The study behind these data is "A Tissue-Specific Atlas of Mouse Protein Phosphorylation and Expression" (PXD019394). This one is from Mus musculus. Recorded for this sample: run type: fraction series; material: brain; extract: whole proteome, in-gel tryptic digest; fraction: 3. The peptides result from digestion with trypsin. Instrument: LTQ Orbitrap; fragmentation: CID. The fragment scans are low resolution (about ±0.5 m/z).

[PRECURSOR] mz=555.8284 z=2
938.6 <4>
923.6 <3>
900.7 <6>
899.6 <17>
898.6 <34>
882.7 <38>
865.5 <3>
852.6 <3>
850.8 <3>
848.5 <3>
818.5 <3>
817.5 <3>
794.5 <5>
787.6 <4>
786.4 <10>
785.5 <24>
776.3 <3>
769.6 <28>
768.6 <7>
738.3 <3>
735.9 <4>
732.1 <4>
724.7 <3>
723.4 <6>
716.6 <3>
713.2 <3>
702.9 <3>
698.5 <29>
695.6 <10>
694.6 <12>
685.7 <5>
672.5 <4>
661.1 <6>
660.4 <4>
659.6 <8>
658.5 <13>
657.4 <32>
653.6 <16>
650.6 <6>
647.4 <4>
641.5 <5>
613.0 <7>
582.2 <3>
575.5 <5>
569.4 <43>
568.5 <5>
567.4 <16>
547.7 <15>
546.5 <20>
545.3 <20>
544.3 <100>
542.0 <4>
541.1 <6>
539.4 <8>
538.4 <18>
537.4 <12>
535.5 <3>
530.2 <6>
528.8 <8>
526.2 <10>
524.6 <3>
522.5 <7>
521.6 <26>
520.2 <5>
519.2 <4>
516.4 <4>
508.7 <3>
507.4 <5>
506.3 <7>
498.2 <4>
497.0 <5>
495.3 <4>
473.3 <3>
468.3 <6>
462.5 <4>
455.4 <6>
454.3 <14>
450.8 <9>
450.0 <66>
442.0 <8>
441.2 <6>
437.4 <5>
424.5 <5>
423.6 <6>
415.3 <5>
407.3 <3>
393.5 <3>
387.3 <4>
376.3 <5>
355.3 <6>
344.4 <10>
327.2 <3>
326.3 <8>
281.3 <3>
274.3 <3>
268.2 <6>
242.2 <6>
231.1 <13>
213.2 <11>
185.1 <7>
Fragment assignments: 376.3 (y4) | 544.3 (y6 +PA) | 657.4 (y7 +L) | 785.5 (y8 +Q) | 898.6 (y9 +I) | 450.0 (y9++) | 213.2 (b2 +VI) | 326.3 (b3 +I) | 454.3 (b4 +Q) | 567.4 (b5 +L) | 437.4 (b4-NH3) | 647.4 (b6-NH3) | 185.1 (a2) | 545.3 (y6 isotope) | 568.5 (b5 isotope) | 658.5 (y7 isotope) | 786.4 (y8 isotope) | 899.6 (y9 isotope)
Suggested sequence: VIIQLPAN(+0.98)GGK (98%)
Mods: deamidation on N8
Theoretical neutral mass: 1109.6445 Da
Precursor mass error: -2.0 ppm
Share of listed intensity explained: 39%
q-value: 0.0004
Source protein: Thrombospondin type-1 domain-containing protein 7A (Thsd7a, Q69ZU6)
Protein's organism: Mus musculus
Measured neutral mass: 1109.642 Da